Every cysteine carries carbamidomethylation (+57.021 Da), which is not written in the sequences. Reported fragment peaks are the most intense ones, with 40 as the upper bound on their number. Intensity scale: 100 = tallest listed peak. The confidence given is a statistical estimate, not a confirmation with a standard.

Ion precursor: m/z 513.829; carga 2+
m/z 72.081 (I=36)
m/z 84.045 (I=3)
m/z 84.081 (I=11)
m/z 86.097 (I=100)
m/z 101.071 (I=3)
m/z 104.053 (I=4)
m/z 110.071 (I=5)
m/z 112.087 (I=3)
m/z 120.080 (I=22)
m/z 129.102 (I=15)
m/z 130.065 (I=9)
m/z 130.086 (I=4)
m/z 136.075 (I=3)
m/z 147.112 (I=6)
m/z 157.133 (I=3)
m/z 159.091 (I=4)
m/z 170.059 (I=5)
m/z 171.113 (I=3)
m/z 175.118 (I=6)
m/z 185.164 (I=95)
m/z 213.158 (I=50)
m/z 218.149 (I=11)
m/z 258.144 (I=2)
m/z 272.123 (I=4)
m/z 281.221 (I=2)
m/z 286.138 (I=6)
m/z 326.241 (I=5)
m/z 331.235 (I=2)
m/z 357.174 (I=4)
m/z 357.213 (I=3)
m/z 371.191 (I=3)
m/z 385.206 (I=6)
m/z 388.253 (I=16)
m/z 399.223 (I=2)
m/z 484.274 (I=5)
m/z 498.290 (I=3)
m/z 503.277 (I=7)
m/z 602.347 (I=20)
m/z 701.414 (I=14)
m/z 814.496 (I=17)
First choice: LVLVVDGLAK
Reliability: confident, 99%
Competing matches: none found
Modified residues: none
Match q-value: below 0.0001
Source protein: Glycine--tRNA ligase beta subunit (glyS, A0A0K2GG37)
Residues: 84-93
Measured neutral mass: 1025.643 Da
Residues whose order the peaks leave open: L1-V2
Assignments: [(147.112, "y1"), (218.149, "y2"), (331.235, "y3"), (388.253, "y4"), (503.277, "y5"), (602.347, "y6"), (701.414, "y7"), (814.496, "y8"), (213.158, "b2"), (326.241, "b3"), (129.102, "y1-H2O"), (130.086, "y1-NH3"), (185.164, "a2"), (171.113, "internal-GL"), (272.123, "internal-VDG"), (286.138, "internal-DGL"), (357.174, "internal-DGLA"), (371.191, "internal-VVDG"), (385.206, "internal-VDGL"), (72.081, "imm(V)"), (84.081, "imm(K-NH3)"), (86.097, "imm(L/I)")]

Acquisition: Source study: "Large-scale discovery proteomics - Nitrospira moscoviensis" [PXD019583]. Source species: Nitrospira moscoviensis. Recorded for this sample: run type: fraction series; strain: M-1; genome: NZ_CP011801.1; material: cells; medium: NOB mineral salts medium with nitrite; setting: membrane bioreactor, steady state; extract: soluble protein fraction, high pH reversed-phase fractionated; fraction: high pH fraction 6. Protease: trypsin. For these measurements the instrument was Q Exactive.